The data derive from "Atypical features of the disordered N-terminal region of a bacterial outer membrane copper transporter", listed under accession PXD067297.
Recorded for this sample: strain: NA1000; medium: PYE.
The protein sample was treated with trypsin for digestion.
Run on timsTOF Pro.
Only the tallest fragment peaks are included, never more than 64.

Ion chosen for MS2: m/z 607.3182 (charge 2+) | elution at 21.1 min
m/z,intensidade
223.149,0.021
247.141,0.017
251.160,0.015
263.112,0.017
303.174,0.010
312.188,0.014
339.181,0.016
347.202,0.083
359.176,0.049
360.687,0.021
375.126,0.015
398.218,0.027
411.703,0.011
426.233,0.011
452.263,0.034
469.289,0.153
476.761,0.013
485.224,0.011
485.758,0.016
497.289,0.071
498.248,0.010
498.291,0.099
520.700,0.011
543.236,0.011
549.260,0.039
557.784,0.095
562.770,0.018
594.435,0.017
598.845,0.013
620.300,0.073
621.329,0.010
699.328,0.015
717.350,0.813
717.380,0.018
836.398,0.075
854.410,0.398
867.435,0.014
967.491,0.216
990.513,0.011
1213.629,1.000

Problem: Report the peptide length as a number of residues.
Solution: It has 11 residues.

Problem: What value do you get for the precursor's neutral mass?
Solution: Taking the proton mass 1.00728 off the m/z and then multiplying by 2 gives 1212.622 Da.

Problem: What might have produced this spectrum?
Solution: VFLHPASDTAR
Estimated probability: 0.99

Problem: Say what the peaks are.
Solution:
247.14 → b2
347.20 → y3
359.18 → y7^2+
398.22 → internal FLH
469.29 → a4
497.29 → b4
543.24 → internal PASDTA
549.26 → y5
557.78 → y10^2+
620.30 → y6
717.35 → y7
836.40 → y8-H2O
854.41 → y8
867.44 → b8
967.49 → y9
1213.63 → p

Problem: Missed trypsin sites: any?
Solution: Missed sites: 0.

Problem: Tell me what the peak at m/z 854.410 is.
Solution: Ion: y8. m/z: 854.410. Corresponds to the last 8 residues (HPASDTAR), charge 1+.

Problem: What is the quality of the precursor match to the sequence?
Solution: Calculated m/z: 607.3198; error: -2.7 ppm.

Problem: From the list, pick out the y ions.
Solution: y3, y5, y6, y7, y8, y9 and y10.